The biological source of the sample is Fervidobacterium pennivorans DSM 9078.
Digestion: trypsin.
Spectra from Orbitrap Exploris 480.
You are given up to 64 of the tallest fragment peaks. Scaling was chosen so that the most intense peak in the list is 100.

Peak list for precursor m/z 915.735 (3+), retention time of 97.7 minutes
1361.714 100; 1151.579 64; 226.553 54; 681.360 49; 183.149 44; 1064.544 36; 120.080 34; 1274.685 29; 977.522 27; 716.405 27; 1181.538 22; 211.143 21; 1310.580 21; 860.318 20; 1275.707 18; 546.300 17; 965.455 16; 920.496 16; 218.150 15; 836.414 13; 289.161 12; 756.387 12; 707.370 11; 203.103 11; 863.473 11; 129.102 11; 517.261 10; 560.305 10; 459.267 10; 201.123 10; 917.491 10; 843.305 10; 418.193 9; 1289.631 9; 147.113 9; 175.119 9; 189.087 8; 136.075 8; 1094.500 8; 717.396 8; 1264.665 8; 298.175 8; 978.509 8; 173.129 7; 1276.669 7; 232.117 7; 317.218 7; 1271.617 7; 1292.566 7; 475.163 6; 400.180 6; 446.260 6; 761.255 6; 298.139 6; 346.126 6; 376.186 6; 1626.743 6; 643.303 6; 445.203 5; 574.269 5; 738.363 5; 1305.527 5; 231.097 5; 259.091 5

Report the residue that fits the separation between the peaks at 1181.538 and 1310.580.
The match is glutamate (E): gap 129.042, residue mass 129.043.

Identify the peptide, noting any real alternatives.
{"TEDEDGNVFLDSIESEEEFNEVAK": 0.99}

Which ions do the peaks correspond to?
120.08	imm. F
129.10	y1-H2O
147.11	y1
201.12	y2-NH3
203.10	a2
218.15	y2
231.10	b2
317.22	y3
346.13	b3
376.19	int. FLD
446.26	y4
475.16	b4
560.31	y5
707.37	y6
761.26	b7
836.41	y7
843.31	b8-NH3
860.32	b8
965.46	y8
1094.50	y9
1181.54	y10
1292.57	y11-H2O
1305.53	b12-NH3
1310.58	y11

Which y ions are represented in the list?
y1, y2, y3, y4, y5, y6, y7, y8, y9, y10 and y11.

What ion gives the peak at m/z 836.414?
It is y7 at m/z 836.414: the last 7 residues (EFNEVAK), charge 1+.